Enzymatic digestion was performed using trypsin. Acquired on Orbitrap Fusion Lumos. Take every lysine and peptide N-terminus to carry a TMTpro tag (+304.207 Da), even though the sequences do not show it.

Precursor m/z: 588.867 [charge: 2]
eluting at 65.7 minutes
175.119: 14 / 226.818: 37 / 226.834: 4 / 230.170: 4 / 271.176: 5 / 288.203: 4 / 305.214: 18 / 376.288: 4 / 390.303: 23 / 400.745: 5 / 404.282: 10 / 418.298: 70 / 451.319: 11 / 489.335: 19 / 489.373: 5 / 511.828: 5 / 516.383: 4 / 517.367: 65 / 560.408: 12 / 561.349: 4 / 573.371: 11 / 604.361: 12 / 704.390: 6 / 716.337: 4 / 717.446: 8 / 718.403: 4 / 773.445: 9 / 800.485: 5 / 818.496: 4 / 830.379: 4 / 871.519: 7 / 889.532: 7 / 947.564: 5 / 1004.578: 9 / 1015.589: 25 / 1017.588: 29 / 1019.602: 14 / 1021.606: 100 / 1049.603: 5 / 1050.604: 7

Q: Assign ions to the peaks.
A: 175.119: y1 +R | 288.203: y2 +L | 573.371: y5 +LTA | 773.445: y7 +AE | 404.282: b1 +V | 604.361: b3 +AE | 717.446: b4 +L | 818.496: b5 +T | 889.532: b6 +A | 271.176: y2-NH3 | 800.485: b5-H2O | 871.519: b6-H2O | 376.288: a1 | 305.214: tag ion

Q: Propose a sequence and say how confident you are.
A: VAELTALR
Match confidence: 0.99

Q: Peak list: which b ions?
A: b1, b3, b4, b5 and b6.

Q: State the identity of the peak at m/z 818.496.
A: Peak at m/z 818.496, assigned b5: the first 5 residues (VAELT), charge 1+.